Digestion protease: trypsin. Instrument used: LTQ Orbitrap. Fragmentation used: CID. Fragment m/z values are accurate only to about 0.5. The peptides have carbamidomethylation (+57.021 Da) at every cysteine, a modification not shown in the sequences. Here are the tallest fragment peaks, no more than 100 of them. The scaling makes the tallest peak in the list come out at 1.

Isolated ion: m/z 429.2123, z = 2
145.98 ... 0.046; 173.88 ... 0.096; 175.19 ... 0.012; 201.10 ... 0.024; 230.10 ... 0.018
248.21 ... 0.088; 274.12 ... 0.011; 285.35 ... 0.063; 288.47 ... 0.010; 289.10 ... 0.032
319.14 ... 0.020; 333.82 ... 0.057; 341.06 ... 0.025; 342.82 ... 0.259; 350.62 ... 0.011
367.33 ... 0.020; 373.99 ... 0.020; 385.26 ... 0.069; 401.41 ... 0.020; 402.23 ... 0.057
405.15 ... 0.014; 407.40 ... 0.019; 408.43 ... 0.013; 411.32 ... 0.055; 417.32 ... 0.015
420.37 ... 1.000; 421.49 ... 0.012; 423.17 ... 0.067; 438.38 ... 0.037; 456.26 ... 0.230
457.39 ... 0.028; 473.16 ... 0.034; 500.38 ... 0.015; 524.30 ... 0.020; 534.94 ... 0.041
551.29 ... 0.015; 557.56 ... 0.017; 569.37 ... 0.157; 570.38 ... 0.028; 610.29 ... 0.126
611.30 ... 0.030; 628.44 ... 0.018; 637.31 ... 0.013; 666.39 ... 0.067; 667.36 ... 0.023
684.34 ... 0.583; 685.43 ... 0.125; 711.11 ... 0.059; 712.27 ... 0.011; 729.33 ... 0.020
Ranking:
1. KCGTYTK [highly likely, 95%]
Chemical formula: C36H60N10O12S | Calculated monoisotopic mass: 856.4113 Da | Precursor error: -1.4 ppm | Explained intensity: 42% | Order taken from the database: G3-T4, T6-K7
What each peak is: 420.37 -> precursor-18^2; 569.37 -> y5; 610.29 -> b5; 248.21 -> y2; 285.35 -> y5^2; 411.32 -> y3; 289.10 -> b2; 611.30 -> b5 isotope; 570.38 -> y5 isotope; 729.33 -> y6